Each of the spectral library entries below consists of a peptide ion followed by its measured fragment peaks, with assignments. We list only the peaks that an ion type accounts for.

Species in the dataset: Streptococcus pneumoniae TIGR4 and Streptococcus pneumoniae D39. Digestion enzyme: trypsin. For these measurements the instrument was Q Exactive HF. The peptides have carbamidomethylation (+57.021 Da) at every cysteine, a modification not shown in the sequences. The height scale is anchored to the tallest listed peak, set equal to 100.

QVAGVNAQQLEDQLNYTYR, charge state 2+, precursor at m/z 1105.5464
[175.118,28] y1
[186.086,16] NA internal
[200.138,67] a2
[228.135,34] b2
[271.141,16] GVN internal
[281.161,22] b3-H2O
[282.146,42] b3-NH3
[338.179,39] y2
[339.166,58] b4-NH3
[342.175,17] AGVN internal
[356.191,24] b4
[439.231,49] y3
[602.294,34] y4
[623.308,38] b7-NH3
[716.323,40] y5
[829.404,26] y6
[940.455,22] y7-NH3
[957.469,100] y7
[1072.495,64] y8
[1097.023,22] p-NH3++
[1201.567,74] y9
[1314.628,61] y10
[1442.685,56] y11
[1553.692,35] y12-NH3
[1570.725,32] y12
[1755.799,57] y14
P(correct): 0.99

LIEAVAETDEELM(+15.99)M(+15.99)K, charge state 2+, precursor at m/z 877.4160
[129.102,5] y1-H2O
[171.113,10] AV internal
[173.093,8] EA-CO internal
[183.076,7] EA-H2O internal
[199.181,100] a2
[201.086,33] EA internal
[227.175,67] b2
[243.133,15] IE internal
[294.149,10] y2
[314.170,28] IEA internal
[356.219,34] b3
[371.194,6] EAVA internal
[377.184,27] y3-CH4SO
[399.260,5] a4
[413.237,17] IEAV internal
[427.255,35] b4
[441.180,18] y3
[490.271,18] y4-CH4SO
[526.327,4] b5
[554.265,12] y4
[619.311,9] y5-CH4SO
[683.314,9] y5
[812.344,7] y6
[927.364,6] y7
[964.431,18] y8-CH4SO
[1028.420,12] y8
[1157.477,7] y9
[1164.510,40] y10-CH4SO
[1228.492,18] y10
[1263.572,10] y11-CH4SO
[1327.567,5] y11
P(correct): 0.99